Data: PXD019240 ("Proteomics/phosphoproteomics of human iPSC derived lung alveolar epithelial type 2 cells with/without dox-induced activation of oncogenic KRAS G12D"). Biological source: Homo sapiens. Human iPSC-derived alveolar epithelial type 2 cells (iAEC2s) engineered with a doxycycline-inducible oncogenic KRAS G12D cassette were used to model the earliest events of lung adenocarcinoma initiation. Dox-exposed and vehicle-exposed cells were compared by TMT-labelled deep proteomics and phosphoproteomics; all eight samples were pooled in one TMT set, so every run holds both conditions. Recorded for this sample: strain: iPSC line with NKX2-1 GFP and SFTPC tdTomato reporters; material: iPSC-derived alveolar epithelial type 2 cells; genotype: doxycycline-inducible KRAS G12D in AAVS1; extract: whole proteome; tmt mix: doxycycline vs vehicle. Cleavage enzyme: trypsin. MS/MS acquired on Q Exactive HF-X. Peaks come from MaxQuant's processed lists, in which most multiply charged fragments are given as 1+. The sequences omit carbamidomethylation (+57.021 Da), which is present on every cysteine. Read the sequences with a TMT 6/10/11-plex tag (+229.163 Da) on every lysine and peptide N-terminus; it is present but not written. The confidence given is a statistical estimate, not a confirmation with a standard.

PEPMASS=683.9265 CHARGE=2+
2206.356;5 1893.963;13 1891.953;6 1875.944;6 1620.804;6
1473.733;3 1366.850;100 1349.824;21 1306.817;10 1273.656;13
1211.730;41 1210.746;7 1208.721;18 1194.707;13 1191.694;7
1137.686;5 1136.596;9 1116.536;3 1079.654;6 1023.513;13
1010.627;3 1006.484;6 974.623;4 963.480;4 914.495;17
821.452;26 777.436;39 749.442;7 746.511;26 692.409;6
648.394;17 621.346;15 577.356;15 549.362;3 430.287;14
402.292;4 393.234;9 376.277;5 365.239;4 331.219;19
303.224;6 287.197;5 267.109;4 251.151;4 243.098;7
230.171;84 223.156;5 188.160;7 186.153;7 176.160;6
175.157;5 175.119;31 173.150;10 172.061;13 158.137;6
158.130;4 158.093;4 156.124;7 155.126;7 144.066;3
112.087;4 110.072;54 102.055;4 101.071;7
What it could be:
  YIDKTIR (high)
Molecular formula: C57[13C]8H109N13[15N]2O16
Calculated monoisotopic mass: 1365.8386 Da
Precursor mass error: -0.1 ppm
Bonds covered: 4 of 6
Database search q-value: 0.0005
Species: Homo sapiens
Measured neutral mass: 1365.838 Da
Peak assignments: {"y1": 175.119, "y4": 746.511, "y6": 974.623, "b1": 393.234, "b3": 621.346, "b5": 1079.654, "y1-NH3": 158.093, "a1": 365.239, "precursor": 1366.850, "Imm-R-NH3": 112.087, "intact tag": 230.171}